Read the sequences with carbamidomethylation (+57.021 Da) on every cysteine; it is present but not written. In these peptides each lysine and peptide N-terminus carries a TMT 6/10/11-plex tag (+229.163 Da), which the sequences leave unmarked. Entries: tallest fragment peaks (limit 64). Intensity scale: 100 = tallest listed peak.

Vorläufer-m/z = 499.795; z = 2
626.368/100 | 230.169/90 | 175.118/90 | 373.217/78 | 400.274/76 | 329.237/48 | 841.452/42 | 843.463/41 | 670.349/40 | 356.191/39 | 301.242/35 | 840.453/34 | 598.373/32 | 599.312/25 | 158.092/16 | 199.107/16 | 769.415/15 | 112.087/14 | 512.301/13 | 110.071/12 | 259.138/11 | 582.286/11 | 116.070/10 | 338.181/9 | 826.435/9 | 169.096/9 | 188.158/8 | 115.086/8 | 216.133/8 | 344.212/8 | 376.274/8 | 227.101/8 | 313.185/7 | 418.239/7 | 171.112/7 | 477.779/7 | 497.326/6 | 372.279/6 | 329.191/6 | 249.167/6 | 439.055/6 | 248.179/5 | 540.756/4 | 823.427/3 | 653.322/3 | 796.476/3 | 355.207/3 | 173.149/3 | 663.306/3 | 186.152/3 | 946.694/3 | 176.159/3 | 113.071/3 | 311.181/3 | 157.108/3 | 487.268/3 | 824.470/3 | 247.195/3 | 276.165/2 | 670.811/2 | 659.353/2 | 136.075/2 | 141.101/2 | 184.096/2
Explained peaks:
| m/z | ion |
|---|---|
| 626.368 | b4 |
| 230.169 | whole tag |
| 175.118 | y1 |
| 373.217 | y3 |
| 400.274 | b2 |
| 329.237 | b1 |
| 670.349 | y6 |
| 356.191 | y3-NH3 |
| 301.242 | a1 |
| 598.373 | a4 |
| 599.312 | y5 |
| 158.092 | y1-NH3 |
| 199.107 | internal-PT |
| 112.087 | Imm-R-NH3 |
| 259.138 | y2-NH3 |
| 582.286 | y5-NH3 |
| 169.096 | internal-AP |
| 227.101 | internal-PE |
| 171.112 | internal-PT-CO |
| 497.326 | b3 |
| 372.279 | a2 |
| 653.322 | y6-NH3 |
| 796.476 | a6 |
| 355.207 | y3-H2O |
| 157.108 | y1-H2O |
| 824.470 | b6 |
| 276.165 | y2 |
| 141.101 | internal-AP-CO |
Best hit: VAPEPTR - confident, 99%
Mods: only the fixed ones
Chemical formula: C41[13C]4H76N11[15N]O13
Theoretical neutral mass: 997.5759 Da
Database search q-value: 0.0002
Protein match: Calcium-transporting ATPase (CHLRE_02g145100v5, A0A2K3E3U6)
Species: Chlamydomonas reinhardtii
Measured neutral mass: 997.575 Da
Order not fixed by the main ion series: none

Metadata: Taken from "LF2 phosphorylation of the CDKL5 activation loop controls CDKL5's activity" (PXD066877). Sample origin: Chlamydomonas reinhardtii. Sample conditions: method: TMT 6-plex, Q Exactive Plus. The digest was prepared with trypsin. The spectra were recorded with HCD fragmentation.